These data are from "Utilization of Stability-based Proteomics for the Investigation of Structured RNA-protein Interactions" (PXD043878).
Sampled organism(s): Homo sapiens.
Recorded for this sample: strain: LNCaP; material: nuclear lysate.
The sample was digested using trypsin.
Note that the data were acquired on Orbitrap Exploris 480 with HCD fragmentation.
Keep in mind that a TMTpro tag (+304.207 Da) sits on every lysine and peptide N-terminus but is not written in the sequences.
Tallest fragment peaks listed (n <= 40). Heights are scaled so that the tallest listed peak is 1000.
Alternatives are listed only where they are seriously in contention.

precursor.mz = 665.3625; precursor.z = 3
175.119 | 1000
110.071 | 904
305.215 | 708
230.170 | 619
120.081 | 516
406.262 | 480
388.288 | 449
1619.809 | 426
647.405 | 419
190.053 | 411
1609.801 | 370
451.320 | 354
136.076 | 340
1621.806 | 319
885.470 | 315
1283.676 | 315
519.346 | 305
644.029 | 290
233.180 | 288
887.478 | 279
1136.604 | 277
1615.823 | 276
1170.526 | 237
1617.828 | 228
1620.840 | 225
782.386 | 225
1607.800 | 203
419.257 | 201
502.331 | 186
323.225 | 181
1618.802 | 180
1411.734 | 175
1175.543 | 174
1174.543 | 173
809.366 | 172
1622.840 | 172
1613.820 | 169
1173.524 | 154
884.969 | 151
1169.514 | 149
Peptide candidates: {"TIQFGEEM(+15.99)MKR": "about even, 55%", "TIQFGEEMM(+15.99)KR": "less likely, 35%"}
Observed mass: 1993.066 Da
Peaks accounted for for the first candidate:
120.081: imm(F)
175.119: y1
305.215: whole tag
406.262: b1
519.346: b2
644.029: parent-CH4SO³⁺
647.405: b3
1136.604: y7-CH4SO
1283.676: y8-CH4SO
1411.734: y9-CH4SO